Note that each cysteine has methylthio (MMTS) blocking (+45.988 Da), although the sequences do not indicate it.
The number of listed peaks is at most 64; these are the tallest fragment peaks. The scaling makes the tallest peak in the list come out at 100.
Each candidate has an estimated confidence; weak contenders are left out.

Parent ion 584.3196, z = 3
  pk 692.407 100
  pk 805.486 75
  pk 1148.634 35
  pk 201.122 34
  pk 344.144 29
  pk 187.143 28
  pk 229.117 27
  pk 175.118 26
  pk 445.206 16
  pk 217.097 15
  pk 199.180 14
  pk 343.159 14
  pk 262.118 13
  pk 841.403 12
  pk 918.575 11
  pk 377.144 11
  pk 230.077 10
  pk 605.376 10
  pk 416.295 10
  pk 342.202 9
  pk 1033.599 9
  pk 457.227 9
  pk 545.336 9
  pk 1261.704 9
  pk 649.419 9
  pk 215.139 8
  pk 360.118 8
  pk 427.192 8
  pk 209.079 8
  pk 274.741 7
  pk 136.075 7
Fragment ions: 175.12 y1 | 201.12 internal DL-CO | 229.12 internal DL | 230.08 internal ND | 262.12 b2 | 342.20 internal DLL | 343.16 internal NDL | 344.14 internal LDD | 360.12 b3-NH3 | 377.14 b3 | 416.30 y3 | 457.23 internal DLLD | 545.34 y4 | 692.41 y5 | 805.49 y6 | 918.58 y7 | 1033.60 y8 | 1148.63 y9 | 1261.70 y10
Candidates:
1. FNDLLDDILFEIKR (0.99)
Mods: none | Calculated monoisotopic mass: 1749.9301 Da | Error: +3.9 ppm | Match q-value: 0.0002 | Order taken from the database: F1-N2, I12-K13

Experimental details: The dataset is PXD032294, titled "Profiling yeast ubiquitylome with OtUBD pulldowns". Species of origin: Saccharomyces cerevisiae. Recorded for this sample: material: whole cell lysate, affinity pulldown eluate; medium: YPD; time: mid-exponential phase. Enzyme used for proteolysis: trypsin. The peptides were measured on Q Exactive.